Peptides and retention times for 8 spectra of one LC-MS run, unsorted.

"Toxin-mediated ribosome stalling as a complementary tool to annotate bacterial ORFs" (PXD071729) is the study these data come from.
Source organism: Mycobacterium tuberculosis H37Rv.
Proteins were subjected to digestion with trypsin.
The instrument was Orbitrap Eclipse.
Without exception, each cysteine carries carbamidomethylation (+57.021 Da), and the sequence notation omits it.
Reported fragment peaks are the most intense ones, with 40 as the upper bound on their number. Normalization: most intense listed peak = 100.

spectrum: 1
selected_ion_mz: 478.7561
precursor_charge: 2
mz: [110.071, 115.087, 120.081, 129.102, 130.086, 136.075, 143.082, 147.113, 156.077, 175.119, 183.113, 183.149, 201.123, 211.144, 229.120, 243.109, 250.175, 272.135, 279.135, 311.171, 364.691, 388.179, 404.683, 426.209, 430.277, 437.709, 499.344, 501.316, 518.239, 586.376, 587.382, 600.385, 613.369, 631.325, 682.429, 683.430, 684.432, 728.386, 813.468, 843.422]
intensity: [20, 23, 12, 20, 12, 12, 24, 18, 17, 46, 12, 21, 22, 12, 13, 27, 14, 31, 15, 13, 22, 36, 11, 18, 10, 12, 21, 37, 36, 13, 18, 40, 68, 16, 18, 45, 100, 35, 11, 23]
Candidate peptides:
- LDDPELVR [very high]
Assigned peaks:
175.119 → y1 +R
613.369 → y5
728.386 → y6 +D
843.422 → y7 +D
229.120 → b2 +LD
201.123 → a2
Eluted at 53.9 min

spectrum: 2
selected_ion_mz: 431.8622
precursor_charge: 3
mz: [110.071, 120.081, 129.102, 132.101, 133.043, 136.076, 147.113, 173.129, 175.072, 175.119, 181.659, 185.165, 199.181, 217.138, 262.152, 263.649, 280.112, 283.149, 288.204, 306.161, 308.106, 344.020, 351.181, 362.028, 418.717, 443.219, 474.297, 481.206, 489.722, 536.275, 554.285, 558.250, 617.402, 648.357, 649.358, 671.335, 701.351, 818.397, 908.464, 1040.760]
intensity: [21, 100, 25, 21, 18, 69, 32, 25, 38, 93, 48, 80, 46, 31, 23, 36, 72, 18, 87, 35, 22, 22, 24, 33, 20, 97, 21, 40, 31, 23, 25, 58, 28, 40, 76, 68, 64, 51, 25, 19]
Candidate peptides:
- DSLCFLDHMR [very high]
Assigned peaks:
175.119 → y1 +R
306.161 → y2 +M
443.219 → y3 +H
558.250 → y4 +D
671.335 → y5 +L
818.397 → y6 +F
489.722 → y7++ +C
481.206 → y7-NH3++
175.072 → a2
110.071 → immonium H
120.081 → immonium F
133.043 → immonium C(cam)
Eluted at 83.0 min

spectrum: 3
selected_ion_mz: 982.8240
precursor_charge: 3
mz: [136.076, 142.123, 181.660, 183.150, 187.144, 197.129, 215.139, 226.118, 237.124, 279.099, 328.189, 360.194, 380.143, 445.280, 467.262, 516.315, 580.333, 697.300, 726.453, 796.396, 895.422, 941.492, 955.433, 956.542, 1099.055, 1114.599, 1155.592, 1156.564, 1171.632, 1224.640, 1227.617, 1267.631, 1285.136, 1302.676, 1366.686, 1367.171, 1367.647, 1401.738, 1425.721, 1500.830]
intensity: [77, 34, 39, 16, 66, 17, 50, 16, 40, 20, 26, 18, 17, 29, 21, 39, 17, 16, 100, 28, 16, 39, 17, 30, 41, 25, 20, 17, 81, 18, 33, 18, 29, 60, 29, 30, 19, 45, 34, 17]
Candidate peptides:
- ITYDGSIADEPHFVVMGGTTEPIANALK [very high]
Assigned peaks:
445.280 → y4
516.315 → y5 +A
726.453 → y7 +PI
956.542 → y9 +TE
1114.599 → y11 +GT
1171.632 → y12 +G
1302.676 → y13 +M
1401.738 → y14 +V
1500.830 → y15 +V
941.492 → y18++ +PHF
1099.055 → y21++ +ADE
1155.592 → y22++ +I
1227.617 → y24++ +GS
1285.136 → y25++ +D
1366.686 → y26++ +Y
215.139 → b2 +IT
197.129 → b2-H2O
360.194 → b3-H2O
187.144 → a2
279.099 → internal YD
380.143 → internal TYD
467.262 → internal PIANA
136.076 → immonium Y
Eluted at 99.6 min

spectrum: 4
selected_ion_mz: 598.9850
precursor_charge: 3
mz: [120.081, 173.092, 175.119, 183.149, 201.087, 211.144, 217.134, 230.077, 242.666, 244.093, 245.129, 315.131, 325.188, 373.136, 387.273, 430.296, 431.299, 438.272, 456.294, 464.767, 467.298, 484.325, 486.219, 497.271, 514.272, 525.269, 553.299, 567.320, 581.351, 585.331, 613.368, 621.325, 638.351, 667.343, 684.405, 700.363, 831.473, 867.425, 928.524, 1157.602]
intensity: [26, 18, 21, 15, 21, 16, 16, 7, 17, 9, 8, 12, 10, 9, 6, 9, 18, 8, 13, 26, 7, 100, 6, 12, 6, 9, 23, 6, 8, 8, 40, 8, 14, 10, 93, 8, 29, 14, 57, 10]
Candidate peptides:
- AENPLINDPFAEPLVR [very high]
Assigned peaks:
175.119 → y1 +R
387.273 → y3 +LV
484.325 → y4 +P
242.666 → y4++
613.368 → y5 +E
684.405 → y6 +A
831.473 → y7 +F
928.524 → y8 +P
464.767 → y8++
1157.602 → y10 +ND
201.087 → b2 +AE
315.131 → b3 +N
525.269 → b5 +PL
638.351 → b6 +I
867.425 → b8 +ND
467.298 → y4-NH3
621.325 → b6-NH3
173.092 → a2
497.271 → a5
183.149 → internal PL-CO
211.144 → internal PL
217.134 → internal PF-CO
230.077 → internal ND
244.093 → internal EN
245.129 → internal PF
325.188 → internal NPL
438.272 → internal NPLI
553.299 → internal PLIND
120.081 → immonium F
Eluted at 101.7 min

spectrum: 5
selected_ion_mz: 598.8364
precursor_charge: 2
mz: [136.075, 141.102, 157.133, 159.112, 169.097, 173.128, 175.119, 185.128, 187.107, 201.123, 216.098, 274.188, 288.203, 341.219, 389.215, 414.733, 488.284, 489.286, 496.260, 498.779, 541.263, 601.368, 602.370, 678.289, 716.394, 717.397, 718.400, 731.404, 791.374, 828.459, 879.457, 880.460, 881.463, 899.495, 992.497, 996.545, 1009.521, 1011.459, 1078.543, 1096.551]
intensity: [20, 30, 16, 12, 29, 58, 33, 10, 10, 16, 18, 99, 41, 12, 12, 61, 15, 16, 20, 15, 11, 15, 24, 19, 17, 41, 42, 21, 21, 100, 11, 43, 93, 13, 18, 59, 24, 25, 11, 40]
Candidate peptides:
- TVPAPSQLDLR [very high]
Assigned peaks:
175.119 → y1 +R
288.203 → y2 +L
731.404 → y6
828.459 → y7 +P
414.733 → y7++
899.495 → y8 +A
996.545 → y9 +P
498.779 → y9++
201.123 → b2 +TV
173.128 → a2
541.263 → internal PSQLD
Apparently also in the isolation window: VSQYDIVDVR/2 at m/z 597.31, with b2 187.107, y2 274.188, y3 389.215, y4 488.284, y5 601.368, y6 716.394, y7 879.457
Eluted at 67.0 min

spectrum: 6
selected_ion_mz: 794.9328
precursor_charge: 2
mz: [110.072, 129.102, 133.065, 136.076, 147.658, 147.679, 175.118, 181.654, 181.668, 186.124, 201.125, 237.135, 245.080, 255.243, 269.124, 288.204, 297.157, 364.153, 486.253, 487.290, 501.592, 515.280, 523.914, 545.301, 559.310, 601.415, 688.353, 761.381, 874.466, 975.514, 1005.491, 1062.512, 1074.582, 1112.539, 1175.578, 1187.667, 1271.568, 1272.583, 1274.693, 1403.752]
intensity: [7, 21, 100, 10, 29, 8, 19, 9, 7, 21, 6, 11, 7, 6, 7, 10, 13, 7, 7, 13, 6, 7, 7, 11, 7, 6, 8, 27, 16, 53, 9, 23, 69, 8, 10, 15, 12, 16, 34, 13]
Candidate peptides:
- GKESIVTLSEQELR [very high]
Assigned peaks:
175.118 → y1 +R
288.204 → y2 +L
545.301 → y4 +QE
761.381 → y6 +SE
874.466 → y7 +L
975.514 → y8 +T
1074.582 → y9 +V
1187.667 → y10 +I
1274.693 → y11 +S
1403.752 → y12 +E
186.124 → b2 +GK
515.280 → b5 +ESI
297.157 → b3-H2O
487.290 → a5
201.125 → internal SI
Eluted at 75.6 min

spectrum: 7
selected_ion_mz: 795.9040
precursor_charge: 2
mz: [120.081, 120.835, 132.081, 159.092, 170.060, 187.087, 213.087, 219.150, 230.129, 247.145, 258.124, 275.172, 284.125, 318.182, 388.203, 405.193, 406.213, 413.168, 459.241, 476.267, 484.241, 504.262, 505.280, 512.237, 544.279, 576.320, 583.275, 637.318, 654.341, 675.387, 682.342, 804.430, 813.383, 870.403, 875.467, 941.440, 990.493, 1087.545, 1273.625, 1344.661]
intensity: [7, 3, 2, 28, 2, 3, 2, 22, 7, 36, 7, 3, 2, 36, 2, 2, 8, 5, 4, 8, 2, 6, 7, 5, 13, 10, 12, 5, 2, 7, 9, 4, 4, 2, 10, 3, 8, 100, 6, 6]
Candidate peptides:
- VFAWPDAEVAVMGAK [very high]
Assigned peaks:
275.172 → y3 +GAK
406.213 → y4 +M
505.280 → y5 +V
576.320 → y6 +A
675.387 → y7 +V
804.430 → y8 +E
875.467 → y9 +A
990.493 → y10 +D
1087.545 → y11 +P
544.279 → y11++
1273.625 → y12 +W
637.318 → y12++
1344.661 → y13 +A
247.145 → b2 +VF
318.182 → b3 +A
504.262 → b4 +W
388.203 → y4-H2O
219.150 → a2
476.267 → a4
213.087 → internal PD
230.129 → internal AW-CO
258.124 → internal AW
284.125 → internal PDA
405.193 → internal FAW
413.168 → internal PDAE
512.237 → internal PDAEV
583.275 → internal PDAEVA
120.081 → immonium F
159.092 → immonium W
Eluted at 100.7 min

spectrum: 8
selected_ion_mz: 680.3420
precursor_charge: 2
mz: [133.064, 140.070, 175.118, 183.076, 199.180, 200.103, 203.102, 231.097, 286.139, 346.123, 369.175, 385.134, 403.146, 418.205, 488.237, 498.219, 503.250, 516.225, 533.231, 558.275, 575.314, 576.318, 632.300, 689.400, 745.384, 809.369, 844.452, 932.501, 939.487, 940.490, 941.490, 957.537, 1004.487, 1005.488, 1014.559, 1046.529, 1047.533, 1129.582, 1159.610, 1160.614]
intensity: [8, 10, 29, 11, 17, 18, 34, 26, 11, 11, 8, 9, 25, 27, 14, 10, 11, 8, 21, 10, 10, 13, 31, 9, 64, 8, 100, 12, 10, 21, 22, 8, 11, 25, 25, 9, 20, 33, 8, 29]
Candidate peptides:
- TEDGIVLVDQDR [very high]
Assigned peaks:
175.118 → y1 +R
418.205 → y3 +QD
533.231 → y4 +D
632.300 → y5 +V
745.384 → y6 +L
844.452 → y7 +V
957.537 → y8 +I
1014.559 → y9 +G
1129.582 → y10 +D
231.097 → b2 +TE
346.123 → b3 +D
403.146 → b4 +G
516.225 → b5 +I
385.134 → b4-H2O
498.219 → b5-H2O
203.102 → a2
488.237 → a5
286.139 → internal DGI
Eluted at 64.6 min